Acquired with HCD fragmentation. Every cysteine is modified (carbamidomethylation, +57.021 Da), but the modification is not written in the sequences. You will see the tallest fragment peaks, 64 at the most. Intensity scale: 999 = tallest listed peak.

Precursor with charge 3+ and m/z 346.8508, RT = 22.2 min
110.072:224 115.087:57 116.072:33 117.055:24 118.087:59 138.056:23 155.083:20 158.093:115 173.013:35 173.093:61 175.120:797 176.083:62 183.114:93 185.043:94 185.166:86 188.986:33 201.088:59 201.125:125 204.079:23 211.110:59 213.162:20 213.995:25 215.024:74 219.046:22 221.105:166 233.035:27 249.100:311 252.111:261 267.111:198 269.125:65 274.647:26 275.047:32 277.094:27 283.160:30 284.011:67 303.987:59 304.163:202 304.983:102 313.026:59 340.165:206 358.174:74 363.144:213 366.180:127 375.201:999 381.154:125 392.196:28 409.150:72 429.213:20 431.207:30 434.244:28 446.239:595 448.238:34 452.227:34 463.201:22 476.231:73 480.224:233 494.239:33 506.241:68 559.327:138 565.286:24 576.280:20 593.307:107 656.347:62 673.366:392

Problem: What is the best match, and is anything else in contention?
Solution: VEHNLAAER
Estimated confidence: 99%
Runners-up: none close

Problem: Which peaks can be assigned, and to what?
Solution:
- 110.07: imm(H)
- 158.09: y1-NH3
- 173.09: int AE-CO
- 175.12: y1
- 201.09: int AE
- 201.13: a2
- 211.11: b2-H2O
- 249.10: int EH-H2O
- 252.11: int HN
- 267.11: int EH
- 304.16: y2
- 358.17: y3-NH3
- 363.14: int EHN-H2O
- 366.18: b3
- 375.20: y3
- 381.15: int EHN
- 429.21: y4-NH3
- 446.24: y4
- 452.23: a4
- 463.20: b4-NH3
- 480.22: b4
- 494.24: int EHNL
- 559.33: y5
- 576.28: b5-NH3
- 593.31: b5
- 656.35: y6-NH3
- 673.37: y6

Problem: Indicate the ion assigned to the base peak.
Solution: Peak at m/z 375.201, assigned y3: the last 3 residues (AER), charge 1+.

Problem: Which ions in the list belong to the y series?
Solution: y1, y2, y3, y4, y5 and y6.

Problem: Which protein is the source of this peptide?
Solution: Acetyl-coenzyme A thioesterase (ACOT12, Q8WYK0), residues 135 to 143.

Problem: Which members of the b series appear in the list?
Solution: b3, b4 and b5.